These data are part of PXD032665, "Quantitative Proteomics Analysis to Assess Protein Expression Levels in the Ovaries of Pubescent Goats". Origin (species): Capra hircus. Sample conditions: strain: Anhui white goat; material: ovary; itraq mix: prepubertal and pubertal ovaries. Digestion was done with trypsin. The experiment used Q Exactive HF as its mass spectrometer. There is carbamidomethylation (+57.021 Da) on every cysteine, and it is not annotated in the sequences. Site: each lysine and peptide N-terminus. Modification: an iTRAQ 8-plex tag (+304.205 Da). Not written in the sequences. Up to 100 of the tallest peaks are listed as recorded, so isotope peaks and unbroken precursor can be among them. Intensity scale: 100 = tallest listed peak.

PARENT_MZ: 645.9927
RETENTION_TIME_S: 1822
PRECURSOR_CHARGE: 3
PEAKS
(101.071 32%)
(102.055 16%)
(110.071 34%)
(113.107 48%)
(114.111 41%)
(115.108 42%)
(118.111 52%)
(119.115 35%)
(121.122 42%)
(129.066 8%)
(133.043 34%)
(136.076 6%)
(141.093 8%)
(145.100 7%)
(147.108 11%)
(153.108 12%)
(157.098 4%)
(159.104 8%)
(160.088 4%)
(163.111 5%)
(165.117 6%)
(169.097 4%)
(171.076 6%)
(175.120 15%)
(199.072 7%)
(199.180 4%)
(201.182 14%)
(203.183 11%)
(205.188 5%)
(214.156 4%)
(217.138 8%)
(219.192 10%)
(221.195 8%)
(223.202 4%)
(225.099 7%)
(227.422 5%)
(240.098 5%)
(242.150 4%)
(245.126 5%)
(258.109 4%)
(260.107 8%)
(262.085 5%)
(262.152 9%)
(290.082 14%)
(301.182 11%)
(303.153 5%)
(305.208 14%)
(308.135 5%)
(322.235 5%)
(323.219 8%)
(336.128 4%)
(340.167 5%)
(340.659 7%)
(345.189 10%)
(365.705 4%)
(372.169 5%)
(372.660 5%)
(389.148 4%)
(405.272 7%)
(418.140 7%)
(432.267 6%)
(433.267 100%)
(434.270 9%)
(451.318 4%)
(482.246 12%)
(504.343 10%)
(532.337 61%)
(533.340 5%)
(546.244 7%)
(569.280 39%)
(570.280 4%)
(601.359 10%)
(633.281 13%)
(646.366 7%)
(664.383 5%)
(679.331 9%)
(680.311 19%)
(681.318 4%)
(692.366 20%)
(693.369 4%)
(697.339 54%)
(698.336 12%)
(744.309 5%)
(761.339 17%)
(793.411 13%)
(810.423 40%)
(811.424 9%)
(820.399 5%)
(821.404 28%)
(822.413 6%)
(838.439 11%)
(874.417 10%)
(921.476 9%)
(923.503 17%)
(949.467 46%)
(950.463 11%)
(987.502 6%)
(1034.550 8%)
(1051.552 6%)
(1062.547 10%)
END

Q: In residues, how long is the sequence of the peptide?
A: Length: 13 residues.

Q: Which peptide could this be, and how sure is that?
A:
#1 QVCEQLIQSHM[Oxidation]SR [near certain]

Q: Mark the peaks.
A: 433.267 [b1] | 532.337 [b2] | 697.339 [y6-CH4SO] | 118.111 [reporter ion] | 113.107 [reporter ion] | 949.467 [b5] | 115.108 [reporter ion] | 121.122 [reporter ion] | 114.111 [reporter ion] | 810.423 [y7-CH4SO] | 569.280 [y5-CH4SO] | 119.115 [reporter ion] | 110.071 [imm H] | 133.043 [imm C(cam)] | 101.071 [imm Q] | 821.404 [b4] | 692.366 [b3] | 923.503 [y8-CH4SO] | 761.339 [y6] | 102.055 [imm E] | 175.120 [y1] | 793.411 [a4] | 633.281 [y5] | 482.246 [y4-CH4SO] | 698.336 [y6-CH4SO isotope] | 950.463 [b5 isotope] | 504.343 [a2] | 874.417 [y7] | 1062.547 [b6] | 345.189 [y3-CH4SO] | 262.152 [y2] | 921.476 [a5] | 811.424 [y7-CH4SO isotope] | 434.270 [b1 isotope] | 405.272 [a1] | 418.140 [int(CEQ)] | 546.244 [y4] | 822.413 [b4 isotope] | 987.502 [y8] | 372.169 [y6-H2O^2+] | 664.383 [a3] | 245.126 [y2-NH3] | 533.340 [b2 isotope] | 308.135 [y5-H2O^2+] | 372.660 [y6-NH3^2+] | 744.309 [y6-NH3] | 570.280 [y5-CH4SO isotope] | 693.369 [b3 isotope] | 389.148 [int(VCE)]

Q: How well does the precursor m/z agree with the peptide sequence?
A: A theoretical m/z of 645.9942 puts the error at -2.4 ppm.

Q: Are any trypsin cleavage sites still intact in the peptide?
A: Count: 0.

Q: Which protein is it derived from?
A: Collagen alpha-1(XIV) chain (COL14A1, A0A452FPV4), residues 1601 to 1613.